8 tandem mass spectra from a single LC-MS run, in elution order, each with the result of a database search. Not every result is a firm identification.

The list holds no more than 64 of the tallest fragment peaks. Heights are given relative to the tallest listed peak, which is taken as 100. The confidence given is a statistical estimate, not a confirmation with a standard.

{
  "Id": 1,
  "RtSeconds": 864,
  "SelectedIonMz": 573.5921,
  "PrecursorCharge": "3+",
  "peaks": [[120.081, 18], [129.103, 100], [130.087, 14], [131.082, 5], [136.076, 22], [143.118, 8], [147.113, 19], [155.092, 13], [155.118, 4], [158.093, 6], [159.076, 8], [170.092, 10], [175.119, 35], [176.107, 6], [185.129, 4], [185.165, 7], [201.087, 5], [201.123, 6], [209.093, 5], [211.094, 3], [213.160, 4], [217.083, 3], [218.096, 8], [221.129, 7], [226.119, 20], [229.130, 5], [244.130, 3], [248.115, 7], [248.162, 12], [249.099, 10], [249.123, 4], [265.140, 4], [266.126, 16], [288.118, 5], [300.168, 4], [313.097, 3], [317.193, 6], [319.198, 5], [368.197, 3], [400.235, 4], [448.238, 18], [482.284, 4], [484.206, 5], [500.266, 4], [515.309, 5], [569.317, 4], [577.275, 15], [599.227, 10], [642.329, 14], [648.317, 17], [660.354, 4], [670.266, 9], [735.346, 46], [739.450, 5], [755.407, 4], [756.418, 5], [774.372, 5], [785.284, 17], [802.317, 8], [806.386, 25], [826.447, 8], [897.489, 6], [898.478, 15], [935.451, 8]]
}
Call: HQW(diox)DADKASAEMAAR
Est. probability: 0.90
PTMs: dioxidation on W3; Neutral mass: 1717.754 Da; Residues whose order the peaks leave open: H1-Q2, W3-D4
Fragment annotation: 158.093 is y1-NH3; 175.119 is y1; 229.130 is y2-NH3; 248.115 is b2-H2O; 249.099 is b2-NH3; 266.126 is b2; 288.118 is internal SAE; 300.168 is y3-NH3; 317.193 is y3; 448.238 is y4; 484.206 is b8-NH3++; 577.275 is y5; 599.227 is b4; 648.317 is y6; 670.266 is b5; 735.346 is y7; 785.284 is b6; 806.386 is y8

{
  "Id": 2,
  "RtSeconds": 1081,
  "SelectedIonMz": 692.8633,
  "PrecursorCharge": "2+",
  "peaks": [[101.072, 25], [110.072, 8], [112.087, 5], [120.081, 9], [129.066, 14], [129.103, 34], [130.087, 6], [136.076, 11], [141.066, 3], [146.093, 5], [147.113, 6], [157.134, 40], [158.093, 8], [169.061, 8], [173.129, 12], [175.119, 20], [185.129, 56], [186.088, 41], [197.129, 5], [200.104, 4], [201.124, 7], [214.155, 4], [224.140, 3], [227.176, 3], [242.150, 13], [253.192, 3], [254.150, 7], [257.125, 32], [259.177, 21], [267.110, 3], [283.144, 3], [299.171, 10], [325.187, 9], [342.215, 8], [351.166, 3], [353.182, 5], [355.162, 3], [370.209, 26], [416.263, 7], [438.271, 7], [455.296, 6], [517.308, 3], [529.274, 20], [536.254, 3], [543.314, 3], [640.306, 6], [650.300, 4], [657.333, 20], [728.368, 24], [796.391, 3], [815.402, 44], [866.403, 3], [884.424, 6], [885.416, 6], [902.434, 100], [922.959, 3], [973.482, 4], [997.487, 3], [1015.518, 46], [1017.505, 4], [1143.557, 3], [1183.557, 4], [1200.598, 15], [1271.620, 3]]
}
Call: LAGQLSSAQGD(-h2o)LSR
Est. probability: 0.70
Runners-up: LAGQLSSAQGDLS(-h2o)R [0.20]
These differ only in where the modification sits.
Neutral mass: 1383.712 Da
Fragment annotation for the leading candidate: 101.072 is Imm-Q; 112.087 is Imm-R-NH3; 129.066 is internal AG; 157.134 is a2; 158.093 is y1-NH3; 173.129 is internal LS-CO; 175.119 is y1; 185.129 is b2; 186.088 is internal GQ; 200.104 is internal AQ; 201.124 is internal LS; 214.155 is a3; 224.140 is b3-H2O; 242.150 is b3; 257.125 is internal AGQ; 299.171 is internal GQL; 342.215 is a4; 353.182 is b4-NH3; 355.162 is internal GD(-h2o)LS; 370.209 is b4; 529.274 is y5; 640.306 is y6-NH3; 657.333 is y6; 728.368 is y7; 815.402 is y8; 884.424 is y9-H2O; 885.416 is y9-NH3; 902.434 is y9; 1015.518 is y10; 1200.598 is y12

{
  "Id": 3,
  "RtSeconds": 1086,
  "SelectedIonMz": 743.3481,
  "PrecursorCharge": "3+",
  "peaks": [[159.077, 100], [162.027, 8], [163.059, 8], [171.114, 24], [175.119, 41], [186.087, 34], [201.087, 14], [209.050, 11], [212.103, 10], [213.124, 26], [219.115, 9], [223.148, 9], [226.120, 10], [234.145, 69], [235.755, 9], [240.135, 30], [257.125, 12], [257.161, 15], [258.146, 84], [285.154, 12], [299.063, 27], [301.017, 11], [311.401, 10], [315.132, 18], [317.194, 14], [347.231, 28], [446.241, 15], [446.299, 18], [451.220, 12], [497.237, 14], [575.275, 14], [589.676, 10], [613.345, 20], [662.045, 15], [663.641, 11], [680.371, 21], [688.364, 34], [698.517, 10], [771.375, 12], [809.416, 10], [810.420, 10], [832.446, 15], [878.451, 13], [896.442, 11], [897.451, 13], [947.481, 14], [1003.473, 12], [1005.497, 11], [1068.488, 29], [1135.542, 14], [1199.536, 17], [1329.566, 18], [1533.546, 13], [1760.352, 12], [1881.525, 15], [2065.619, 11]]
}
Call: SAVANAEQKEMGDSESM(ox)VISK picked at isotope +1
Est. probability: 0.98
PTMs: oxidation on M17; Neutral mass: 2227.022 Da (M+1 peak); Residues whose order the peaks leave open: S1-A2, A4-Q8, K9-E10, G12-D13, S16-M17, S20-K21
Fragment annotation: 159.077 is b2; 171.114 is internal AV; 186.087 is internal AN; 201.087 is internal AE; 234.145 is y2; 240.135 is b3-H2O; 257.125 is internal ANA; 257.161 is internal QK; 258.146 is b3; 315.132 is internal NAE; 347.231 is y3; 446.299 is y4; 497.237 is b6-NH3; 680.371 is y6; 771.375 is b8; 809.416 is y7; 810.420 is y7 M+1; 832.446 is y8-CH4SO; 896.442 is y8; 897.451 is y8 M+1; 1068.488 is y10; 1135.542 is y11-CH4SO; 1199.536 is y11

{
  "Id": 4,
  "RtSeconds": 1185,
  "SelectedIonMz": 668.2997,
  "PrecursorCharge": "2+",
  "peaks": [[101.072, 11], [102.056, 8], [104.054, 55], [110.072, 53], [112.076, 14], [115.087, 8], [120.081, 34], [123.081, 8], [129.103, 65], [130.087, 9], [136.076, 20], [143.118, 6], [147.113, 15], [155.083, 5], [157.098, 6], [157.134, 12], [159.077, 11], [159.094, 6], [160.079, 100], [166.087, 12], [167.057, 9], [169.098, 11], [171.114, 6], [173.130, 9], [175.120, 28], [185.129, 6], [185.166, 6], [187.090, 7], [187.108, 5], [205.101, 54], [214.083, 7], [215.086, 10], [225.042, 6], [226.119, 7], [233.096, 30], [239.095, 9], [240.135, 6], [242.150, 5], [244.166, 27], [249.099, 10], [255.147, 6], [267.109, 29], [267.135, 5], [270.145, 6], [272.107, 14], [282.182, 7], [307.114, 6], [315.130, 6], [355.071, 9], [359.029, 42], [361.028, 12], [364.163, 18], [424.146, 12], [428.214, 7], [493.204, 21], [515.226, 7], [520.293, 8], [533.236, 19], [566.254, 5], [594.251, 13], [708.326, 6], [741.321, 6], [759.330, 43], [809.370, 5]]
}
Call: MTGSSLPEHETF
Est. probability: 0.85
PTMs: none; Neutral mass: 1334.585 Da; Residues whose order the peaks leave open: M1-T2, G3-L6, P7-E8, H9-E10
Fragment annotation: 102.056 is Imm-E; 104.054 is Imm-M; 110.072 is Imm-H; 120.081 is Imm-F; 166.087 is y1; 205.101 is a2; 215.086 is b2-H2O; 233.096 is b2; 267.135 is y2; 272.107 is b3-H2O; 364.163 is internal PEH; 493.204 is internal PEHE; 515.226 is y4-H2O; 533.236 is y4; 594.251 is internal PEHET; 741.321 is y6-H2O; 759.330 is y6

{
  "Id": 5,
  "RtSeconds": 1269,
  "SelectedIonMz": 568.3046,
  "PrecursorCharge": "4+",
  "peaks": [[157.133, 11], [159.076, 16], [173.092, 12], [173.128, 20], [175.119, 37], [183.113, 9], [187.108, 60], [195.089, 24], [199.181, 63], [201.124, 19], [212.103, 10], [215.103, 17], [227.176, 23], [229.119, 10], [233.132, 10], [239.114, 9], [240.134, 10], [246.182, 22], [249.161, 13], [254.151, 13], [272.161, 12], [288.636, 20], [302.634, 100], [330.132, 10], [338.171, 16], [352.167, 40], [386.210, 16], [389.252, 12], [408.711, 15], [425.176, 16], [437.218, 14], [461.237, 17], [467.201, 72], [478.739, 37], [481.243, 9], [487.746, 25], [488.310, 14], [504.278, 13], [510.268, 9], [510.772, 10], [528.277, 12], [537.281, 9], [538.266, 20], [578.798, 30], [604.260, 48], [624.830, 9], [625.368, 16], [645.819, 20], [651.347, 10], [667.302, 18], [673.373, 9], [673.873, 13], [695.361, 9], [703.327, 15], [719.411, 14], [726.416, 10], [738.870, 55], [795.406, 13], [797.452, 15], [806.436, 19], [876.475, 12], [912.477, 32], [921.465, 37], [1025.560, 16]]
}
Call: HGSGQHVLGTVTAIDATHIEVK
Est. probability: 0.99
PTMs: none; Neutral mass: 2269.189 Da; Residues whose order the peaks leave open: H1-G2, S3-Q5, T12-A13, I19-E20, V21-K22
Fragment annotation: 159.076 is internal GT; 173.092 is internal TA; 173.128 is internal TV-CO; 183.113 is internal TV-H2O; 195.089 is b2; 201.124 is internal TV; 229.119 is internal ID; 239.114 is internal TH; 246.182 is y2; 254.151 is internal LGT-H2O; 272.161 is internal LGT; 302.634 is b6++; 352.167 is b7++; 408.711 is b8++; 425.176 is internal DATH; 437.218 is b9++; 467.201 is b5; 478.739 is b10-H2O++; 481.243 is internal THIE; 487.746 is b10++; 488.310 is y4; 504.278 is y9-H2O++; 528.277 is b11-H2O++; 537.281 is b11++; 578.798 is b12-H2O++; 604.260 is b6; 625.368 is y5; 703.327 is b7; 726.416 is y6; 797.452 is y7; 912.477 is y8; 1025.560 is y9

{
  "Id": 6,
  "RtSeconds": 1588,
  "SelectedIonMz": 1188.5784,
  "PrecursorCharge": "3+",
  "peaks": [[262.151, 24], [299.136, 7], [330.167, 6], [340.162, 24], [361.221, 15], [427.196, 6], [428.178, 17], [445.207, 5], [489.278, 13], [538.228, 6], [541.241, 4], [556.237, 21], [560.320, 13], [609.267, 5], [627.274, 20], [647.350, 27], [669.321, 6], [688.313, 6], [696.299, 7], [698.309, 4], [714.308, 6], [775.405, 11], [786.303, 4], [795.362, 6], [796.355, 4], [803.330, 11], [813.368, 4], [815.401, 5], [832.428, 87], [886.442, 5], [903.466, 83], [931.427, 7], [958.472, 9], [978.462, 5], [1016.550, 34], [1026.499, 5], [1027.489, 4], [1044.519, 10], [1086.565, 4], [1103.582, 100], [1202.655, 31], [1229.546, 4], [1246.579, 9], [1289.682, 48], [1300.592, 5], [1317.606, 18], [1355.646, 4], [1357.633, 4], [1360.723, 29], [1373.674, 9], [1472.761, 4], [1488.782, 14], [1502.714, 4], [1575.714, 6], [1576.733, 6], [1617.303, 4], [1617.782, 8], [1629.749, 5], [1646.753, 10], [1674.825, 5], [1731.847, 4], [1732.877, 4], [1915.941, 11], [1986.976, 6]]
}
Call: SLEPNQSNFDKISDAPSGGEQASVSLAGQSAQVSR picked at isotope +2
Est. probability: 0.99
PTMs: none; Neutral mass: 3562.713 Da (M+2 peak); Residues whose order the peaks leave open: S1-E3, P4-Q6, S7-I12, S13-D14, P16-S17, G19-E20, S34-R35
Fragment annotation: 262.151 is y2; 299.136 is internal PSGG; 330.167 is b3; 340.162 is internal PNQ; 361.221 is y3; 427.196 is internal PNQS; 428.178 is internal PSGGE; 489.278 is y4; 541.241 is internal PNQSN; 556.237 is internal PSGGEQ; 560.320 is y5; 647.350 is y6; 669.321 is b6; 775.405 is y7; 815.401 is y8-NH3; 832.428 is y8; 886.442 is y9-NH3; 903.466 is y9; 958.472 is y20++; 1016.550 is y10; 1086.565 is y11-NH3; 1103.582 is y11; 1202.655 is y12; 1289.682 is y13; 1355.646 is b12-H2O; 1360.723 is y14; 1373.674 is b12; 1488.782 is y15; 1502.714 is y30-NH3++; 1575.714 is b14; 1629.749 is b15-NH3; 1646.753 is b15; 1674.825 is y17; 1731.847 is y18; 1915.941 is y20; 1986.976 is y21

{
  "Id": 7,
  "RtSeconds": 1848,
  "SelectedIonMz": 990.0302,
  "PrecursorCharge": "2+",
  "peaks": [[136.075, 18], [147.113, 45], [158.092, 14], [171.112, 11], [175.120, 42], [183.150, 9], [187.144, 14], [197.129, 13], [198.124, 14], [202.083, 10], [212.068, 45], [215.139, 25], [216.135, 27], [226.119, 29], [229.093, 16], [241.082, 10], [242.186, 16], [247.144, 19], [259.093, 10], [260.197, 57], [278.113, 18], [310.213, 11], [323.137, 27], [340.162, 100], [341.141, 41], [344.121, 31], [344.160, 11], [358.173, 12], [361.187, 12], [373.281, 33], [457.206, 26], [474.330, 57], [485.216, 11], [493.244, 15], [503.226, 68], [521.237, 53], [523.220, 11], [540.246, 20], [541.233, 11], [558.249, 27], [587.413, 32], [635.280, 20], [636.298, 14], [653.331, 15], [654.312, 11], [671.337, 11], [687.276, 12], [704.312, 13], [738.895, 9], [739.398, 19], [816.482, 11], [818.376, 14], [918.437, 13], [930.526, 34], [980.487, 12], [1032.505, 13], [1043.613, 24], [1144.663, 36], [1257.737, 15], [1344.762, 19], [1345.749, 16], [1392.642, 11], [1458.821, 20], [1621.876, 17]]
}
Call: (fo)-NSKYNSLTINNDITLLK
Est. probability: 0.90
PTMs: formylation on the N-terminus; Neutral mass: 1978.046 Da; Residues whose order the peaks leave open: N1-K3, N11-D12
Fragment annotation: 136.075 is Imm-Y; 147.113 is y1; 187.144 is internal LT-CO; 197.129 is internal LT-H2O; 198.124 is internal SK-H2O; 202.083 is a2; 212.068 is b2-H2O; 215.139 is internal LT; 216.135 is internal SK; 229.093 is internal NN; 242.186 is y2-H2O; 260.197 is y2; 278.113 is internal YN; 340.162 is b3-H2O; 341.141 is b3-NH3; 344.121 is internal NND; 358.173 is b3; 373.281 is y3; 457.206 is internal INND; 474.330 is y4; 493.244 is a4; 503.226 is b4-H2O; 521.237 is b4; 587.413 is y5; 635.280 is b5; 816.482 is y7; 818.376 is b7-NH3; 918.437 is b8-H2O; 930.526 is y8; 1032.505 is b9-NH3; 1043.613 is y9; 1144.663 is y10; 1257.737 is y11; 1344.762 is y12; 1392.642 is b12; 1458.821 is y13; 1621.876 is y14

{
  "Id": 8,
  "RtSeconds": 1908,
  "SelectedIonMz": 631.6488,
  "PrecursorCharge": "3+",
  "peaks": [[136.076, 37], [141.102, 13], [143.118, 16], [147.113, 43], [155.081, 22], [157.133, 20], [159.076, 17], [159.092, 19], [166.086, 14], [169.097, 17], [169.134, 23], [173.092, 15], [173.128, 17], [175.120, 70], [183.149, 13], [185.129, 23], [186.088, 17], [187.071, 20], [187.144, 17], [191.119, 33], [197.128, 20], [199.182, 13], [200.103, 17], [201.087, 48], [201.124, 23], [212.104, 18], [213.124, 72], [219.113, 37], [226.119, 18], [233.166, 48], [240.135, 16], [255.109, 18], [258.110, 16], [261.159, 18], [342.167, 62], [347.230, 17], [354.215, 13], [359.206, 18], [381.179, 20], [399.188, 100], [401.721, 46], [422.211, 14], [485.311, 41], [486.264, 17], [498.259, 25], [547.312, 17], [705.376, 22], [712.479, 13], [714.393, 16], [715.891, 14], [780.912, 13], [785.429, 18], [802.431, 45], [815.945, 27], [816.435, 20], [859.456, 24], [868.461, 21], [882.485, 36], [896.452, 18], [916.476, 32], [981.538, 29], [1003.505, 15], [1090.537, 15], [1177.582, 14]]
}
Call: (fo)-LAEGVFASSSGGPGTEATVK
Est. probability: 0.85
PTMs: formylation on the N-terminus; Neutral mass: 1891.925 Da; Residues whose order the peaks leave open: L1-A2, F6-A7, G14-T15, E16-A17, T18-V19
Fragment annotation: 147.113 is y1; 185.129 is a2; 201.124 is y4-NH3++; 212.104 is internal GGP; 213.124 is b2; 258.110 is internal AEG; 342.167 is b3; 347.230 is y3; 381.179 is b4-H2O; 399.188 is b4; 401.721 is y8++; 498.259 is b5; 547.312 is y5; 705.376 is y7; 802.431 is y8; 859.456 is y9; 916.476 is y10; 1003.505 is y11; 1090.537 is y12; 1177.582 is y13

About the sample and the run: Species sampled: Nitrospira moscoviensis. Conditions of this sample: strain: M-1; genome: NZ_CP011801.1; material: cells; medium: NOB mineral salts medium with nitrite; setting: membrane bioreactor, steady state; extract: membrane protein fraction (DDM solubilised). The peptides come from proteins digested with trypsin. Tandem mass spectra were obtained on Q Exactive.